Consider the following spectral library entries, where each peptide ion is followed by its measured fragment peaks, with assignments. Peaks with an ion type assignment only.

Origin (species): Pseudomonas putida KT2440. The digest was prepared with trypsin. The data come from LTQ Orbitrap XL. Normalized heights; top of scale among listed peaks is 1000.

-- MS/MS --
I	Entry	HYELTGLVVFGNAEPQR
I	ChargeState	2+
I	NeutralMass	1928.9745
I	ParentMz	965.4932
#Peak m/z	RelativeIntensity	ion
273.134	506	a2
301.128	1000	b2
400.227	318	y3
412.161	387	b3-H2O
430.170	294	b3
543.255	152	b4
771.368	192	y7
814.406	185	b7
913.472	183	b8
918.448	323	y8
956.494	53	p-H2O^2
1017.509	414	y9
1116.569	362	y10
1286.687	440	y12
1387.722	400	y13
1500.826	220	y14
1629.854	500	y15
Confidence in the match: 0.99